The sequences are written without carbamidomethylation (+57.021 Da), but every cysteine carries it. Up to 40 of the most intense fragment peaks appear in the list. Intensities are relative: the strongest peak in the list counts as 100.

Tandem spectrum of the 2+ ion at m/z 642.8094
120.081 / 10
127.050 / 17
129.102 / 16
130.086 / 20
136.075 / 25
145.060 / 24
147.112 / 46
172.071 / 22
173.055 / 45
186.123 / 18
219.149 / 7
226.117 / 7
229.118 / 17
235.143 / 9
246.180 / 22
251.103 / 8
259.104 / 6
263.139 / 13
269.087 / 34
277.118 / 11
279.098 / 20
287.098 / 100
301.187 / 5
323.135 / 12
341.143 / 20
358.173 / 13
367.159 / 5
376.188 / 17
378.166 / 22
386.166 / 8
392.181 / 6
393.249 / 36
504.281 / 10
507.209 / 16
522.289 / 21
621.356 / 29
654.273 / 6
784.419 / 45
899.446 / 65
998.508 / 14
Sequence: DGNVDYVEFVK
Chance of being right: 99%
Other candidates: -
Mods: none; Chemical formula: C58H85N13O20; Monoisotopic mass: 1283.6034 Da; Error: +0.7 ppm; Bond coverage: 9 of 10; Order not fixed by the main ion series: D1-G2
Peaks accounted for: 147.112 [y1] | 246.180 [y2] | 393.249 [y3] | 522.289 [y4] | 621.356 [y5] | 784.419 [y6] | 899.446 [y7] | 998.508 [y8] | 173.055 [b2] | 287.098 [b3] | 386.166 [b4] | 129.102 [y1-18] | 130.086 [y1-17] | 504.281 [y4-18] | 269.087 [b3-18] | 145.060 [a2] | 259.104 [a3] | 358.173 [a4] | 172.071 [internal GN] | 229.118 [internal VE] | 235.143 [internal YV-28] | 251.103 [internal DY-28] | 263.139 [internal YV] | 277.118 [internal EF] | 279.098 [internal DY] | 376.188 [internal VEF] | 378.166 [internal VDY] | 392.181 [internal YVE] | 507.209 [internal DYVE] | 120.081 [F immonium] | 136.075 [Y immonium]

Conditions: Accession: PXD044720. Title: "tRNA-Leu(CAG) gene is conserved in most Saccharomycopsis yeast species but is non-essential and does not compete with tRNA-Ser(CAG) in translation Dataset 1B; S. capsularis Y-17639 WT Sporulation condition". The sample under study is from Saccharomycopsis capsularis. Digestion protease: trypsin. MS/MS acquired on Q Exactive. The peak lists were processed by MaxQuant, which moves fragments of known charge to their 1+ m/z.